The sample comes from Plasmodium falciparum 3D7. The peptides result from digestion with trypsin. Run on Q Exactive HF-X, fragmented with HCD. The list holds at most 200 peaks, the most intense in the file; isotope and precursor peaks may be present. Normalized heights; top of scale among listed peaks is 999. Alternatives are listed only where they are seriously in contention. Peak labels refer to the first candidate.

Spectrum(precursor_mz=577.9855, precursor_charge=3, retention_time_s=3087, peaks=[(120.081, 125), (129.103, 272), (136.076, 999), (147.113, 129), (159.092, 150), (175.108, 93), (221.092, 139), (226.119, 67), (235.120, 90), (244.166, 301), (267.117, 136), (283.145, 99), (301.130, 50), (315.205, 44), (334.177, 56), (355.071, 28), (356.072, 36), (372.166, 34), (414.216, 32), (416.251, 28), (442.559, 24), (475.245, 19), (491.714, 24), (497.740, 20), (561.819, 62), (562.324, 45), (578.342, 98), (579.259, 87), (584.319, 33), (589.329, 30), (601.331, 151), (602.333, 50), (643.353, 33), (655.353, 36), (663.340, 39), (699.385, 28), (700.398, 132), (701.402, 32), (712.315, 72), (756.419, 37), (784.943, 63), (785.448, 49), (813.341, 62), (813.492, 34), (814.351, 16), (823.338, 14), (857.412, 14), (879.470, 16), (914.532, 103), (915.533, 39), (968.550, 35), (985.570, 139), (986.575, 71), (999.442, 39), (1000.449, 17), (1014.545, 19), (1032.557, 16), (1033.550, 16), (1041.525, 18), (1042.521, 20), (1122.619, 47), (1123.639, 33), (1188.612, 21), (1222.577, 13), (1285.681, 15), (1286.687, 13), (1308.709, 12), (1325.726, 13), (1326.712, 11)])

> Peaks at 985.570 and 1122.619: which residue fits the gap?
Delta = 137.049; match: histidine (H) (residue mass 137.059).

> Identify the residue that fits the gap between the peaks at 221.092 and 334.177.
The step is 113.085; leucine or isoleucine (L/I) has residue mass 113.084 and matches it.

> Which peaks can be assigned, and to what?
y1 at 147.113, y2 at 244.166, y3 at 315.205, y4 at 416.251, y6 at 601.331, y7 at 700.398, y8 at 813.492, y9 at 914.532, y10 at 985.570, y11 at 1122.619, y11++ at 561.819, y12 at 1285.681, y12++ at 643.353, y15++ at 784.943, b2 at 221.092, b3 at 334.177, b9 at 1032.557, y1-H2O at 129.103, y10-NH3 at 968.550, b9-H2O at 1014.545, internal-YH at 301.130, internal-YHA at 372.166, internal-IYH at 414.216, immonium Y at 136.076, y11++ iso1 at 562.324, y6 iso1 at 602.333, y7 iso1 at 701.402, y15++ iso1 at 785.448, y9 iso1 at 915.533, y10 iso1 at 986.575, y12 iso1 at 1286.687

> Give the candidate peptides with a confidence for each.
1. YGLIYHATLVGQTAPK - 99%